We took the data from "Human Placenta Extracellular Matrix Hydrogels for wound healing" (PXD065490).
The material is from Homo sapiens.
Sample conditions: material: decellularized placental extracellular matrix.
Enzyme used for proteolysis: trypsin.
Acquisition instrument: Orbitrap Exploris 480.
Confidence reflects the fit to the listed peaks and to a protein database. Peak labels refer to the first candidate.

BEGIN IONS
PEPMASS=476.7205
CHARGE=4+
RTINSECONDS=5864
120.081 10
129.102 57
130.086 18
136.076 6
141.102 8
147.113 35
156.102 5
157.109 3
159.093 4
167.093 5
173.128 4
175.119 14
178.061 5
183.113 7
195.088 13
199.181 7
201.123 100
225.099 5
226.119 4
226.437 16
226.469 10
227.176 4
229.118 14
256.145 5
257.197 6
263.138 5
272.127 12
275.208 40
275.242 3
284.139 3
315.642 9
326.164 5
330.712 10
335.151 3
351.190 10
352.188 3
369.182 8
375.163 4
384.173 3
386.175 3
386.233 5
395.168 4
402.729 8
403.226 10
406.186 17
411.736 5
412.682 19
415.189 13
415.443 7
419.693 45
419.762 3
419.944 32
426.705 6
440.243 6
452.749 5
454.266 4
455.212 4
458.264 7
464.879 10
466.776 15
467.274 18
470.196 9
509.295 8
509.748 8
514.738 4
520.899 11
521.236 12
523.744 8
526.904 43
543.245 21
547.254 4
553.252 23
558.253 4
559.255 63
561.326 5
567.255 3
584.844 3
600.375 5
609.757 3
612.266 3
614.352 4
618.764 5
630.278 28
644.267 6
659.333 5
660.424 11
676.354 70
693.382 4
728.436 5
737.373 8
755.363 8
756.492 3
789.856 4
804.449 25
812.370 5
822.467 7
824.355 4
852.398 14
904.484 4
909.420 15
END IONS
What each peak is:
175.119  y1
335.151  y2
406.186  y3
543.245  y4
272.127  y4++
630.278  y5
315.642  y5++
384.173  y6++
824.355  y7
412.682  y7++
470.196  y8++
618.764  y11++
464.879  y12+++
789.856  y13++
526.904  y13+++
559.255  y14+++
419.693  y14++++
229.118  b2
157.109  y1-H2O
612.266  y5-H2O
375.163  y6-H2O++
609.757  y11-H2O++
326.164  b5-NH3++
201.123  a2
440.243  internal PWR
737.373  internal PWRPAE
159.093  immonium W
419.944  y14++++ iso1
Assignment: DLPWRPAEDGHSHAC(cam)R
Posterior probability: 99%
Alternatives: -
Modified residues: carbamidomethylation on C15
Error: -0.8 ppm
Share of listed intensity explained: 41%
Cleavages seen: 12 of 15
From protein: Laminin subunit beta-2 (LAMB2, P55268)
Precursor neutral mass: 1902.853 Da
Order not fixed by the main ion series: D1-L2, P6-E8